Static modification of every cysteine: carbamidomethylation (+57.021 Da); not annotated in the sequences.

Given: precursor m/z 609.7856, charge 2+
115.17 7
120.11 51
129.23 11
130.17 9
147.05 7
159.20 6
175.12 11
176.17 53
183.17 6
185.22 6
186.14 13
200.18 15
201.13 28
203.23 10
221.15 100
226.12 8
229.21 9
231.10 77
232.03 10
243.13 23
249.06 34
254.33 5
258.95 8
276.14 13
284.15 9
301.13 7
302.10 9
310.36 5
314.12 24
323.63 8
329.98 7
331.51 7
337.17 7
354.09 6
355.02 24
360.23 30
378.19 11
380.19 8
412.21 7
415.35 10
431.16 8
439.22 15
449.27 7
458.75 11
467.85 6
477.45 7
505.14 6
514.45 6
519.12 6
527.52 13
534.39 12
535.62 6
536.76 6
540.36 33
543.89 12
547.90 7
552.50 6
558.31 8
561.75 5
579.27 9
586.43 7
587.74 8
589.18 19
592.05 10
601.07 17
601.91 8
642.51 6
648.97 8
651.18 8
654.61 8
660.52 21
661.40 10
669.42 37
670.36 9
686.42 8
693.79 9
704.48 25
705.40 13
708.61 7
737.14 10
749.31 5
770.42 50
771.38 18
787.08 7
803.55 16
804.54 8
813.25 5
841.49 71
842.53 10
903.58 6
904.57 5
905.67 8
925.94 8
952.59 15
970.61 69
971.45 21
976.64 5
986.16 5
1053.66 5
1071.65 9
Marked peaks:
mz,ion
175.12,y1 +R
276.14,y2 +T
439.22,y3 +Y
540.36,y4 +T
669.42,y5 +E
770.42,y6 +T
841.49,y7 +A
970.61,y8 +E
1071.65,y9 +T
249.06,b2 +FT
378.19,b3 +E
449.27,b4 +A
1053.66,y9-H2O
231.10,b2-H2O
360.23,b3-H2O
221.15,a2
601.07,precursor-H2O++
670.36,y5 13C
771.38,y6 13C
842.53,y7 13C
971.45,y8 13C
Proposed peptide: FTEATETYTR
Assignment confidence: 99%
Other candidates: nothing close
Molecular formula: C53H79N13O20; Calculated monoisotopic mass: 1217.5564 Da; Matched intensity: 44%; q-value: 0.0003; Order not shown by the fragments: none

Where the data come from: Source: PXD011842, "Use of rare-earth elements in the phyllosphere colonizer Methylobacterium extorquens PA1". Organism(s): Methylorubrum extorquens PA1. The sample: strain: PA1; material: bacterial cells. Enzyme: trypsin. Fragmentation was carried out by HCD, with Orbitrap Fusion as the instrument. Expect fragment mass errors of up to 0.5 m/z.